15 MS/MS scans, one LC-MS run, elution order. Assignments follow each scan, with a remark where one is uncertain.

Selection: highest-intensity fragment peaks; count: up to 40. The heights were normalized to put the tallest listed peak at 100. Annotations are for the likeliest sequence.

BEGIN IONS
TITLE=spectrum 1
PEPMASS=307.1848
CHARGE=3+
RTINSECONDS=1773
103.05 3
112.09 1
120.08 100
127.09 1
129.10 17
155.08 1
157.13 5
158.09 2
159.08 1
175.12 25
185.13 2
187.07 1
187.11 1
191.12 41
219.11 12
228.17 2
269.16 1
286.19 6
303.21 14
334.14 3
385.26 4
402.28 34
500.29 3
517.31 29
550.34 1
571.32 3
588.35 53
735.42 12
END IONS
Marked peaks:
ion	m/z
y1	175.12
y2	303.21
y3	402.28
y4	517.31
y5	588.35
y6	735.42
b2	185.13
y1-NH3	158.09
y2-NH3	286.19
y3-NH3	385.26
y4-NH3	500.29
y5-NH3	571.32
a2	157.13
int AD-CO	159.08
int AD	187.07
int AF-CO	191.12
int AF	219.11
int VK	228.17
int FAD	334.14
immonium R-NH3	112.09
immonium F	120.08
Best hit: IAFADVKR - 0.99

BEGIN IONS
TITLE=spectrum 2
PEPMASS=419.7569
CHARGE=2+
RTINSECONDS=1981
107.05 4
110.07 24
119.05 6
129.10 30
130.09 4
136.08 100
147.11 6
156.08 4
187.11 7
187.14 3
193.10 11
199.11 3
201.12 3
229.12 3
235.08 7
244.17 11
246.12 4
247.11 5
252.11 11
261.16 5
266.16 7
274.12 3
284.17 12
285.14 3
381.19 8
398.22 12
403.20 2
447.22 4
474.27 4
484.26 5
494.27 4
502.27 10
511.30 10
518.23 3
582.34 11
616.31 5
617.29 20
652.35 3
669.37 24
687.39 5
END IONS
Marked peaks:
ion	m/z
y1	147.11
y2	244.17
b2	229.12
y1-H2O	129.10
y1-NH3	130.09
a2	201.12
Best hit: IDVAPVPK - 0.90
Apparently also in the isolation window: QYKVDVGGYSAINHK/4 at m/z 420.47, with y2 284.17, y3 398.22, y4 511.30, y5 582.34, y6 669.37

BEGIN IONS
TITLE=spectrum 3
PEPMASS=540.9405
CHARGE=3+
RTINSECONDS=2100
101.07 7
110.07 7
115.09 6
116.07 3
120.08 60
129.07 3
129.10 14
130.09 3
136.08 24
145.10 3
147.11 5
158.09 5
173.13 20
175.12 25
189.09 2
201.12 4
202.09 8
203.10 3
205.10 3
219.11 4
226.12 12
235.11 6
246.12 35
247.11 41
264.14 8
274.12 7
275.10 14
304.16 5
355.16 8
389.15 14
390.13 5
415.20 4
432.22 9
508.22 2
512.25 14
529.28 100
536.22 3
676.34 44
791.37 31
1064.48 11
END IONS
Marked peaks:
ion	m/z
y1	147.11
y3(2+)	145.10
b2	201.12
y1-H2O	129.10
y1-NH3	130.09
a2	173.13
Best hit: SIAGGNSTLATGGMNAAK - 0.60; alternatively none of these - 0.40
Apparently also in the isolation window: QYDFPQER/2 at m/z 541.75, with y1 175.12, y2 304.16, y3 432.22, y4 529.28, y5 676.34, y6 791.37

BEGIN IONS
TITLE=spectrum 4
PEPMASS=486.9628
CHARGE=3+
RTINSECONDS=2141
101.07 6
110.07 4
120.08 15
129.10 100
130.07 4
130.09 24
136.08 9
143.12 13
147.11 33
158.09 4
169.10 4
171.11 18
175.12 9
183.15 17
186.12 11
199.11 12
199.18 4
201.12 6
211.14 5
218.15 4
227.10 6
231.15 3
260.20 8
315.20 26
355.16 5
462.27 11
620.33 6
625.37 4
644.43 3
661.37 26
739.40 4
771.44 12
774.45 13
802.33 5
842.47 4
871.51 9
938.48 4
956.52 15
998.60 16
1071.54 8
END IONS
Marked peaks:
ion	m/z
y1	147.11
y2	260.20
y6	644.43
y9	998.60
b4(2+)	231.15
y1-H2O	129.10
y1-NH3	130.09
b3-H2O(2+)	158.09
int PEQ	355.16
immonium Q	101.07
immonium F	120.08
Best hit: KFGKPEQGTLLLK - 0.90
Apparently also in the isolation window: TPIAQFPAK/2 at m/z 486.78, with b2 199.11, y2 218.15, y3 315.20, y4 462.27, y6 661.37, y7 774.45, y8 871.51

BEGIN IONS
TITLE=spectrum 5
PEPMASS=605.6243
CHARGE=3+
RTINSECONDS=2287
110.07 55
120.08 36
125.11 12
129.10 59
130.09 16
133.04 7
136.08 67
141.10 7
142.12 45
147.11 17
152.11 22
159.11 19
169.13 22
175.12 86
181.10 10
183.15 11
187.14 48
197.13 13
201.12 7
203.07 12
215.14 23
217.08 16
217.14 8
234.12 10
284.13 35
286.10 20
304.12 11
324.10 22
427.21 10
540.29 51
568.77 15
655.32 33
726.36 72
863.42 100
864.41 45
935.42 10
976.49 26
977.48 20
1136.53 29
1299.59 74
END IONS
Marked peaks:
ion	m/z
y1	175.12
y3	427.21
y4	540.29
y5	655.32
y6	726.36
y7	863.42
y8	976.49
y9	1136.53
y9(2+)	568.77
y10	1299.59
b2	215.14
b2-H2O	197.13
a2	187.14
int DS	203.07
int TD	217.08
int TDS-H2O	286.10
int TDS	304.12
int YC(+57.02)	324.10
immonium H	110.07
immonium C(cam)	133.04
immonium Y	136.08
Best hit: LTDSVYC(+57.02)IHADIHDR - 0.99

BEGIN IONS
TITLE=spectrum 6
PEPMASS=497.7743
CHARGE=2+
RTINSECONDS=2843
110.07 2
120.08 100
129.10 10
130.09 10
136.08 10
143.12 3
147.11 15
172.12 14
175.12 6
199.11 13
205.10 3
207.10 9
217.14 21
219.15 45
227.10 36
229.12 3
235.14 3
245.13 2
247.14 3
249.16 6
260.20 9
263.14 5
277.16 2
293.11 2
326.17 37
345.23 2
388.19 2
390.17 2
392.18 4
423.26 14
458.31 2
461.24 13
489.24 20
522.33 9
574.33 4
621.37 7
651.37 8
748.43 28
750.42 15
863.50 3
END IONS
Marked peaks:
ion	m/z
y1	175.12
y3	345.23
y4	458.31
y5	621.37
y6	750.42
y7	863.50
b2	245.13
a2	217.14
immonium Y	136.08
Best hit: MIEYLAVR - 0.90
Apparently also in the isolation window: FVPEVYIK/2 at m/z 497.79, with y1 147.11, b2 247.14, y2 260.20, y3 423.26, y4 522.33, y5 651.37, y6 748.43

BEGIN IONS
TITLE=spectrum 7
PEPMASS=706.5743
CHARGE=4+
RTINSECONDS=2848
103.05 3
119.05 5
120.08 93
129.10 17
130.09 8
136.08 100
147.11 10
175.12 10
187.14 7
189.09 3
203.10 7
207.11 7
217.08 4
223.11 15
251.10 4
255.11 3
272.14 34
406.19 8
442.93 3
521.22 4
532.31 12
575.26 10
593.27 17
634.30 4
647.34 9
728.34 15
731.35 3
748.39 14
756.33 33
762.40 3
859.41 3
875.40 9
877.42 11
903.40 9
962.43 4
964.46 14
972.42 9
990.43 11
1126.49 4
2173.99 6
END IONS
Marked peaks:
ion	m/z
y1	175.12
y3	406.19
y4	521.22
y5	634.30
y7	877.42
y17	2173.99
y7-H2O	859.41
y9-H2O(2+)	593.27
immonium F	120.08
immonium Y	136.08
Best hit: SSFNDVPPNNQYKEYYDKLDAC(+57.02)R - 0.90

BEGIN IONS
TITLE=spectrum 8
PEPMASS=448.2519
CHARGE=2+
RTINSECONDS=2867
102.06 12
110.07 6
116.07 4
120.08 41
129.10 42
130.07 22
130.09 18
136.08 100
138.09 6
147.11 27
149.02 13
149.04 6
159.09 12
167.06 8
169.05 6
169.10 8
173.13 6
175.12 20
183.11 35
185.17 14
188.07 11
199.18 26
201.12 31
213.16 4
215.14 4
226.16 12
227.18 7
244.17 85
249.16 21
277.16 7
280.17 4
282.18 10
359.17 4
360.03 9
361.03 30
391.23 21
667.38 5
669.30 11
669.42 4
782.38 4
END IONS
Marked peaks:
ion	m/z
y1	147.11
y2	244.17
y3	391.23
y5	667.38
y1-H2O	129.10
y1-NH3	130.09
y2-H2O	226.16
a1	102.06
a2	201.12
int YL-CO	249.16
int YL	277.16
immonium F	120.08
immonium Y	136.08
Best hit: EVYLFPK - 0.98

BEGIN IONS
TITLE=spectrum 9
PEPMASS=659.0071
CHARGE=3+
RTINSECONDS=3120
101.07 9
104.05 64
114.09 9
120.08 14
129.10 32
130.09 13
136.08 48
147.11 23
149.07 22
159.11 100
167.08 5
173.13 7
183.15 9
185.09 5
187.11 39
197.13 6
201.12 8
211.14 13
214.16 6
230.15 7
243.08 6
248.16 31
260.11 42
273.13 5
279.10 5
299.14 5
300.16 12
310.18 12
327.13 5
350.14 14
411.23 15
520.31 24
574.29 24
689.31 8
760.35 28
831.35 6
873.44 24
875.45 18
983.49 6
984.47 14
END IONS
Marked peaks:
ion	m/z
y1	147.11
y2	310.18
y4	520.31
b7	831.35
y1-H2O	129.10
y1-NH3	130.09
immonium Y	136.08
Best hit: NTKDEENPSLDVIPLYK - 0.90

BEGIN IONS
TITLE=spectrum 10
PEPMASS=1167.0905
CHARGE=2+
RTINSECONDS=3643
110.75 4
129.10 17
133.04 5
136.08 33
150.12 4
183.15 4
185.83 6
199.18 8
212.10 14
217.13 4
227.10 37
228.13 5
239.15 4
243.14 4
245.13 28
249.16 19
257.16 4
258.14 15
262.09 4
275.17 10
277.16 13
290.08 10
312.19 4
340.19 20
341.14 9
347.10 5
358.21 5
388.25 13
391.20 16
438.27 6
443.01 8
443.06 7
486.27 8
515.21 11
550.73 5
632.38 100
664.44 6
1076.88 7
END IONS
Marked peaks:
ion	m/z
y2	275.17
y3	388.25
y5	632.38
b2	277.16
b3	391.20
y1-H2O	129.10
y2-H2O	257.16
y2-NH3	258.14
a2	249.16
int NP	212.10
int PF-CO	217.13
int PE	227.10
int LN	228.13
int EI	243.14
int PF	245.13
int PEI	340.19
int NPE	341.14
int IPF	358.21
int PFIQ	486.27
int PTSND	515.21
immonium Y	136.08
Best hit: YLNPEIEQSPTSNDIPFIQK - 0.90

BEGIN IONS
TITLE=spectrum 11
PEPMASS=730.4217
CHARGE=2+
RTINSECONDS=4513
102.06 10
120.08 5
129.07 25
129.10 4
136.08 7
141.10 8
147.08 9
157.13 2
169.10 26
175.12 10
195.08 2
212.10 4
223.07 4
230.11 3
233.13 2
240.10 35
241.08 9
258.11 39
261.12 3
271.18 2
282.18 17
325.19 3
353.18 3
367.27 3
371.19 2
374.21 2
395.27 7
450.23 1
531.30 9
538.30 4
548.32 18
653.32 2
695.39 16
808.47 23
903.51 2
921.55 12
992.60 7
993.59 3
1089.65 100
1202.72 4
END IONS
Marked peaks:
ion	m/z
y1	175.12
y4	548.32
y5	695.39
y6	808.47
y7	921.55
y8	992.60
y9	1089.65
y10	1202.72
b2	258.11
b3	371.19
y2-NH3	271.18
y4-NH3	531.30
b2-H2O	240.10
b2-NH3	241.08
b3-H2O	353.18
b4-H2O	450.23
a1	102.06
a2	230.11
int PA-CO	141.10
int PA	169.10
int PY-CO	233.13
int PY	261.12
int IPA	282.18
int PYL	374.21
int IPAI	395.27
immonium F	120.08
immonium Y	136.08
Best hit: EQIPAILFPYLR - 0.99

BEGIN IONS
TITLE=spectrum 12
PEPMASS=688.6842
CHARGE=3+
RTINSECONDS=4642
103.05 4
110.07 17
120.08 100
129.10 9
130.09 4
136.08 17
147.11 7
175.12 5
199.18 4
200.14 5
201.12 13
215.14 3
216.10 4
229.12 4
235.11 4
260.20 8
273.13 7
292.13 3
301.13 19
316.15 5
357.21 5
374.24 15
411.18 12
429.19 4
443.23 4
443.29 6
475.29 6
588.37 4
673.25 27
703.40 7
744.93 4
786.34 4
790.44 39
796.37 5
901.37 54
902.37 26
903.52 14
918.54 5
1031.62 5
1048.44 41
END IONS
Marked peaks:
ion	m/z
y1	147.11
y2	260.20
y3	374.24
y4	475.29
y5	588.37
y6	703.40
y7	790.44
y8	903.52
b2	301.13
b3	429.19
b5	673.25
b6	786.34
b7	901.37
b8	1048.44
y1-H2O	129.10
y1-NH3	130.09
y3-NH3	357.21
b3-H2O	411.18
a2	273.13
int LS	201.12
int LT	215.14
int TN	216.10
int DL	229.12
int YQ	292.13
int LSD	316.15
immonium H	110.07
immonium F	120.08
immonium Y	136.08
Best hit: HYQEDLDFLLSDLTNLK - 0.99

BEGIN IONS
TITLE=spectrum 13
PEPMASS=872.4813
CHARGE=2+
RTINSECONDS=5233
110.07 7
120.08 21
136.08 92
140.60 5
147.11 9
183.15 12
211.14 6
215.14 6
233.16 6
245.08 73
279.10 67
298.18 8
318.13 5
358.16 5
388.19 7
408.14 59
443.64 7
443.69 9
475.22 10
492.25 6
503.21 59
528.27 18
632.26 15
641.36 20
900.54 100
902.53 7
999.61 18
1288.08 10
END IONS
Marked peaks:
ion	m/z
y1	147.11
y8	900.54
y9	999.61
b3	388.19
b4	503.21
b5	632.26
a4	475.22
int PI-CO	183.15
int PI	211.14
int DE	245.08
int YD	279.10
int PIS	298.18
int STE	318.13
int DEI	358.16
int YDE	408.14
int PISTE	528.27
immonium Y	136.08
Best hit: (-17.03)-QIYDEIVPISTELLK - 0.90

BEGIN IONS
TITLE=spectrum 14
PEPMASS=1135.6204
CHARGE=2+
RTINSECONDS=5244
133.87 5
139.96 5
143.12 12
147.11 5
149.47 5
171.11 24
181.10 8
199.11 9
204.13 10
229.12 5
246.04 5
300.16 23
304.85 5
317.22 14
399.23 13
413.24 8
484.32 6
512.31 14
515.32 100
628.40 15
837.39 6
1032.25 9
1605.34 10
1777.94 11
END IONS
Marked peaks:
ion	m/z
y1	147.11
y2	204.13
y3	317.22
y5	515.32
y6	628.40
b2	171.11
b3	300.16
b4	399.23
b5	512.31
a2	143.12
int PT-H2O	181.10
int PT	199.11
int EV	229.12
Best hit: GLEVLIMSDEIDDIVIPTIGK - 0.90

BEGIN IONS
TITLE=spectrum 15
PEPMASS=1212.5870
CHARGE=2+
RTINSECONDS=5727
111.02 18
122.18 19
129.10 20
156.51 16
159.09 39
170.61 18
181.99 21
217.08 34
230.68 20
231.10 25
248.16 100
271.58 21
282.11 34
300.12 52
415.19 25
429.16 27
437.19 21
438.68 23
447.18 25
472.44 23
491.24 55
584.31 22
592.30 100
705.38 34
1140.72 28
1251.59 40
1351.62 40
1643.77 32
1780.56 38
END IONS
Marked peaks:
ion	m/z
y2	248.16
y5	491.24
y6	592.30
y7	705.38
b2	217.08
b4	447.18
y1-H2O	129.10
b3-H2O	300.12
b4-H2O	429.16
int TE	231.10
immonium W	159.09
Best hit: DTTEWVELVTSGWNTLTGADTK - 0.90

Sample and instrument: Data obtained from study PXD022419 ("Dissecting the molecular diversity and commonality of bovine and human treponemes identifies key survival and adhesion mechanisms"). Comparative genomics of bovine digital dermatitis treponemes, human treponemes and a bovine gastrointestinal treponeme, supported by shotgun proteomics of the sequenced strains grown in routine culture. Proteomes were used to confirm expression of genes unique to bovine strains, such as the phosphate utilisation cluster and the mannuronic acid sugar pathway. Recorded for this sample: material: cell pellet. Enzyme: trypsin. Tandem mass spectra were obtained on Q Exactive.